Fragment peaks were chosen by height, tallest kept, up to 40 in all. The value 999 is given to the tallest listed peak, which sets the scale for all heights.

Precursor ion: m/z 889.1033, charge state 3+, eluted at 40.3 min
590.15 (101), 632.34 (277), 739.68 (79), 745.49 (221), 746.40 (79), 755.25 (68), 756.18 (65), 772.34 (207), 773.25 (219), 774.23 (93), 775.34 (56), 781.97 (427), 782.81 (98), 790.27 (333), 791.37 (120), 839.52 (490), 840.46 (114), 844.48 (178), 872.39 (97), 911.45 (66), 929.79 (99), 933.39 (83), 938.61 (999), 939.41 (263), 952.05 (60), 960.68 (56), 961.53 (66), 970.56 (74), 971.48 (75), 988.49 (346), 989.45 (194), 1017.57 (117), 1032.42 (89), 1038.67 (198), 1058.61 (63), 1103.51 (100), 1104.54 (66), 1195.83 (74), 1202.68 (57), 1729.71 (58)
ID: NFNDVTVVVDPEDYDVVLNELEK (90%)
Modifications: none
Calculated mass: 2664.2807 Da
Matched intensity: 77%
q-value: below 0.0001
Source protein: Bifunctional purine biosynthesis protein PurH (purH, A0AAC9W3A8)
Taxon: Eubacterium limosum
Observed mass: 2664.288 Da
Order not shown by the fragments: N1-F2, N3-V5, T6-V7, P11-Y14, D15-V16, N19-L21, E22-K23
Peaks accounted for: 938.61 (y16++); 839.52 (y14++); 781.97 (y13++); 988.49 (b9); 790.27 (b7); 632.34 (y5); 745.49 (y6); 772.34 (b7-H2O); 1038.67 (y18++); 989.45 (b9 M+1); 844.48 (y7); 791.37 (b7 M+1); 1017.57 (b18++); 590.15 (b5); 1103.51 (b10); 872.39 (b8-NH3); 746.40 (y6 M+1); 971.48 (b9-NH3); 970.56 (b9-H2O); 1195.83 (b21++); 911.45 (b16++); 1104.54 (b10 M+1); 1058.61 (y9); 952.05 (b17-H2O++); 1202.68 (y21++)

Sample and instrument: The sample material stems from Eubacterium limosum. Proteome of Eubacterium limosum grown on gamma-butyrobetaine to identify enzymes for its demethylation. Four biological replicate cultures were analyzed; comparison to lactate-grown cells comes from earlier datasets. Sample conditions: strain: ATCC 8486; genome: CP019962.1; material: cells; treatment: gamma-butyrobetaine as growth substrate; dose: 50 mM; medium: defined anaerobic low salt medium. The proteins were cleaved with trypsin. Data were collected on Orbitrap Fusion. Fragment tolerance: 0.5 m/z.